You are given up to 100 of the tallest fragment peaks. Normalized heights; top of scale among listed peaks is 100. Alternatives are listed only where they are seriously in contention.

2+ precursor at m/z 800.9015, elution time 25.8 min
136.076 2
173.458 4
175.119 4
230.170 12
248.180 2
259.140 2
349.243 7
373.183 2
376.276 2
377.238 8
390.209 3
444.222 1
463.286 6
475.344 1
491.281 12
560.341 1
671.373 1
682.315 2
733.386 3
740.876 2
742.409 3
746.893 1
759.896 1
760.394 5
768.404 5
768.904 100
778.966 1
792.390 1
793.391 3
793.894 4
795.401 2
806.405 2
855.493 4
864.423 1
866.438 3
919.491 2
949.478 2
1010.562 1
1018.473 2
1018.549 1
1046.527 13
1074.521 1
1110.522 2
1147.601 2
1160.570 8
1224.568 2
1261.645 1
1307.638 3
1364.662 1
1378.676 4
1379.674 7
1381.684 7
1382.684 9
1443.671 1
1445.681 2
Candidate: [TMT6plex]-FNPM[Oxidation]AIYENTR - firm
Formula: C68[13C]4H110N17[15N]O21S
Monoisotopic mass: 1599.7918 Da
Cleavages seen: 7 of 10
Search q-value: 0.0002
Taxon: Homo sapiens
Order not shown by the fragments: P3-M4, Y7-E8, N9-T10
Peaks accounted for: parent-CH4SO^2 768.904, y9-CH4SO 1046.527, b2 491.281, whole tag 230.170, y10-CH4SO 1160.570, b1 377.238, a1 349.243, a2 463.286, b6-CH4SO 855.493, y1 175.119, b9-H2O 1307.638, y3 390.209, y7 866.438, b5-CH4SO 742.409, b8-CH4SO 1147.601, y9 1110.522, b5 806.405, b6 919.491, y6 795.401, y5 682.315, Imm-Y 136.076, y10 1224.568, y2-NH3 259.140, y8-CH4SO 949.478, y3-NH3 373.183, parent-NH3^2 792.390, b4-CH4SO 671.373, b7-CH4SO 1018.549, a3 560.341, b9-CH4SO 1261.645

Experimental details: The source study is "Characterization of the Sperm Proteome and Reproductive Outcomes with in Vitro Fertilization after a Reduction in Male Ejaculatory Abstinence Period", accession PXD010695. The biological source of the sample is Homo sapiens. The peptides result from digestion with trypsin. Measured on Orbitrap Fusion (HCD).